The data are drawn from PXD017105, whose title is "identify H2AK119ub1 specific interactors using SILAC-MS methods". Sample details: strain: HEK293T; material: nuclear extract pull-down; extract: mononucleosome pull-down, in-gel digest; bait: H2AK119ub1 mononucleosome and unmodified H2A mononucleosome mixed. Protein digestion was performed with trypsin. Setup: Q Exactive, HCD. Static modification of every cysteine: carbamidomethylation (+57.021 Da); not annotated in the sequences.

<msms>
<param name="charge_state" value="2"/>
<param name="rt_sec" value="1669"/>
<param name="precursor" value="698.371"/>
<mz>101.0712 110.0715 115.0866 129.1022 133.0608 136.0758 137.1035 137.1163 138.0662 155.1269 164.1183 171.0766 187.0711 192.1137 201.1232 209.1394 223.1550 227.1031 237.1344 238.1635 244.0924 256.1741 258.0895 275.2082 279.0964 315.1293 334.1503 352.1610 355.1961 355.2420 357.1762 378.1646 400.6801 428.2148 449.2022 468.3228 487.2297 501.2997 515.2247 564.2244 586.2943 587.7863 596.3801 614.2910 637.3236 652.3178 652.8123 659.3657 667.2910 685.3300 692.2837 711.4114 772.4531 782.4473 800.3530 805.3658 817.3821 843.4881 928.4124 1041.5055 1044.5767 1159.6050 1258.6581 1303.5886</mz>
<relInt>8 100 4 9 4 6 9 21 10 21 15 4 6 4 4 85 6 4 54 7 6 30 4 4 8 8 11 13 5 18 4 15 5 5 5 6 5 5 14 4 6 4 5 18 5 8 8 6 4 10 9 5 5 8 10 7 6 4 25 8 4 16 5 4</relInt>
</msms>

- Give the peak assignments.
  155.13 y1, 256.17 y2, 355.24 y3, 468.32 y4, 596.38 y5, 711.41 y6, 782.45 y7, 1044.58 y9, 1159.61 y10, 1258.66 y11, 237.13 b2, 352.16 b3, 515.22 b4, 614.29 b5, 685.33 b6, 800.35 b7, 400.68 b7^2+, 928.41 b8, 1041.51 b9, 137.12 y1-H2O, 238.16 y2-H2O, 334.15 b3-H2O, 209.14 a2, 487.23 a4, 586.29 a5, 187.07 internal AD, 201.12 internal VT, 244.09 internal DQ, 279.10 internal DY, 315.13 internal ADQ, 357.18 internal DQI, 378.16 internal VDY, 428.21 internal ADQI, 449.20 internal DYVA, 101.07 imm. Q, 110.07 imm. H, 136.08 imm. Y

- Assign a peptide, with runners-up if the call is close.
  #1 HVDYVADQIVTK(+8) (near certain, 99%)